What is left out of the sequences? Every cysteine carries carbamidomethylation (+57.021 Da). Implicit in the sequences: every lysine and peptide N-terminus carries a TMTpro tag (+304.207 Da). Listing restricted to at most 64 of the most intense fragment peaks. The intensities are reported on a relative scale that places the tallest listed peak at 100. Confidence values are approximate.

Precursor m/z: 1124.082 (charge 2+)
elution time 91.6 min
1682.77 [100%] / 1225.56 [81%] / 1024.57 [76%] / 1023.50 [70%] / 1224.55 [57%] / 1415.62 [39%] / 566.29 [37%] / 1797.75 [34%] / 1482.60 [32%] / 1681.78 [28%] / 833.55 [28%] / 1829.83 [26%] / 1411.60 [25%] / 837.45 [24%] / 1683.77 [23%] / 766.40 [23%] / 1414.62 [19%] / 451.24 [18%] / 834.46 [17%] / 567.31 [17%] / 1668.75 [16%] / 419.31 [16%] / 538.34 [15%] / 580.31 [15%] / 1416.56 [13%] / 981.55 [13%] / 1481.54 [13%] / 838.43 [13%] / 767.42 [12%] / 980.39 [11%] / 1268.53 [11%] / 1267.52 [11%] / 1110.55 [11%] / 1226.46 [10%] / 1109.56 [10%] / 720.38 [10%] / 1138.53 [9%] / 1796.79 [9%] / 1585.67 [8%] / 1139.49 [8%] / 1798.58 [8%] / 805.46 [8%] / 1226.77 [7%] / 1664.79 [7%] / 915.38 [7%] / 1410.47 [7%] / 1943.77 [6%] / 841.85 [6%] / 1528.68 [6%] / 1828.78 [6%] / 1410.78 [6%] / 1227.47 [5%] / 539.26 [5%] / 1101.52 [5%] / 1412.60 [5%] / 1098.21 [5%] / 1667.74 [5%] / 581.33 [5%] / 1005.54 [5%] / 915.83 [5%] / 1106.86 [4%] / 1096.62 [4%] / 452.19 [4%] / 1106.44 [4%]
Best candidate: NFPGIFEDGEAWEK [confident]
Calculated monoisotopic mass: 2246.1505 Da
Intensity explained: 48%
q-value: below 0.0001
Organism: Streptomyces formicae
Observed mass: 2246.149 Da
Peak annotations: 419.31 b1; 451.24 y1; 452.19 y1 M+1; 538.34 a2; 566.29 b2; 567.31 b2 M+1; 580.31 y2; 581.33 y2 M+1; 720.38 b4; 766.40 y3; 767.42 y3 M+1; 805.46 a5; 833.55 b5; 834.46 b5 M+1; 837.45 y4; 838.43 y4 M+1; 841.85 y12^2+; 915.38 y13^2+; 980.39 b6; 1005.54 y6-H2O; 1023.50 y6; 1109.56 b7; 1138.53 y7; 1139.49 y7 M+1; 1224.55 b8; 1267.52 y8; 1410.78 b10; 1414.62 y9; 1481.54 b11; 1664.79 y12-NH3; 1667.74 b12; 1681.78 y12; 1796.79 b13; 1828.78 y13

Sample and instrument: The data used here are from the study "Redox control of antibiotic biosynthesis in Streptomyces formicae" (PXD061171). organism=Streptomyces formicae. Experimental condition: material: whole-cell biomass; medium: SFM agar; time: 5 days growth. The peptides come from proteins digested with trypsin. Mass spectrometer: Orbitrap Eclipse. Fragmentation method: CID. Expect fragment mass errors of up to 0.5 m/z.